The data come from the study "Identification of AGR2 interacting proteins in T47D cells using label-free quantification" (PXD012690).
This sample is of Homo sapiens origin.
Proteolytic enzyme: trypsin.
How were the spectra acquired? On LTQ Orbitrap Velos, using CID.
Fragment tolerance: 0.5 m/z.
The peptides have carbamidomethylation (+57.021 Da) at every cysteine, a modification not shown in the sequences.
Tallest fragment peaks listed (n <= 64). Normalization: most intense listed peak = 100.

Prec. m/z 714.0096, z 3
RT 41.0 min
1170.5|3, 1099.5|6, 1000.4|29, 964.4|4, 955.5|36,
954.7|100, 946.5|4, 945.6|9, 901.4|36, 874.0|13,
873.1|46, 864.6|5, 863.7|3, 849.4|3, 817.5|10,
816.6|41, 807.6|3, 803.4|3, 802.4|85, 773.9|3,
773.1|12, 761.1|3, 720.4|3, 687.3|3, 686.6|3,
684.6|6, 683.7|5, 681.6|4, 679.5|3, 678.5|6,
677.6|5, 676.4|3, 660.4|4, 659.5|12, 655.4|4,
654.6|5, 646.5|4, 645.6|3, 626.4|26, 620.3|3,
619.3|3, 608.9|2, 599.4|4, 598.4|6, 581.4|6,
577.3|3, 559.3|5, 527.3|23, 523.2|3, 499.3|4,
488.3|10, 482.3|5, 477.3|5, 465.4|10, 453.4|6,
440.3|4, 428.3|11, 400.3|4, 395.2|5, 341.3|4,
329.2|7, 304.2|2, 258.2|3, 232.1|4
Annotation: b2 232.1 | y2-H2O 258.2 | b3 395.2 | y4-H2O 488.3 | b5-H2O 577.3 | y5 619.3 | y11²⁺ 659.5 | y6 720.4 | b13²⁺ 761.1 | y13²⁺ 773.1 | y14²⁺ 816.6 | y7 849.4 | y15²⁺ 873.1 | b8-H2O 901.4 | y16-H2O²⁺ 945.6 | y16²⁺ 954.7 | y8 964.4
Matches:
- ACYLSINPQKDETLETEK isolated at M+1: possible, 45%
- ACYLSIN(deam)PQKDETLETEK: unlikely, 25%
- ACYLSINPQ(deam)KDETLETEK: unlikely, 15%
From protein: Alpha-centractin (ACTR1A, P61163)
Position in protein: 221-238
Observed mass: 2139.007 Da (M+1 peak)